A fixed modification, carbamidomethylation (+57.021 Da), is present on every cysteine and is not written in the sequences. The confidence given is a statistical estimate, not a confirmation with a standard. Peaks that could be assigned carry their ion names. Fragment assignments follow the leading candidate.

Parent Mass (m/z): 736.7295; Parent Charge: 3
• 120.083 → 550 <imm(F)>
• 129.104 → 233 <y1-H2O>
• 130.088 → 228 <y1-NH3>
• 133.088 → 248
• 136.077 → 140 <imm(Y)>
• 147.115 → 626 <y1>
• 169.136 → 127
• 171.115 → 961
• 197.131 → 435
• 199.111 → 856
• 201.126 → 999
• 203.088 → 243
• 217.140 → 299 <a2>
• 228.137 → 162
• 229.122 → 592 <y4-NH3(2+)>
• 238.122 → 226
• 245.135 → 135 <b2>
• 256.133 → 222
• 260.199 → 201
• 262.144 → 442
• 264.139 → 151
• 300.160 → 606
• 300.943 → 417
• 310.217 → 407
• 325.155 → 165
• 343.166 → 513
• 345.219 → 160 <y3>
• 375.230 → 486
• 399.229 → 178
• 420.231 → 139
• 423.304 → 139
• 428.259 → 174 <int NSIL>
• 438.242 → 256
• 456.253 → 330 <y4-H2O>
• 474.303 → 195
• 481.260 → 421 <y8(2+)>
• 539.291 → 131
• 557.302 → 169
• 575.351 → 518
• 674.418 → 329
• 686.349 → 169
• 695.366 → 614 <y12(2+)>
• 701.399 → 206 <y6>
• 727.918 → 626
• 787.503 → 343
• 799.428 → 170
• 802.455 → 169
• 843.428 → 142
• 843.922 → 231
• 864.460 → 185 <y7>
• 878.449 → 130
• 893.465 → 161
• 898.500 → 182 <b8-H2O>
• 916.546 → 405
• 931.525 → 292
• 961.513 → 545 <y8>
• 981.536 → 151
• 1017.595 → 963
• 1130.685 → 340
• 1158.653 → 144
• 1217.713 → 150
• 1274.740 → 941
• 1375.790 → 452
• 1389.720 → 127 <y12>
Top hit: MIFNSILPPSFPYLNEPTK
Estimated probability: 90%
Theoretical neutral mass: 2207.1337 Da; Protein's organism: Brochothrix thermosphacta; Order taken from the database: M1-I2, F3-L7, P8-F11, L14-E16, P17-T18

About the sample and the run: Sample details: material: bacterial cells; medium: meat simulation medium; time: exponential growth phase. Digest: trypsin. Fragmentation was carried out by HCD, with Q Exactive HF-X as the instrument.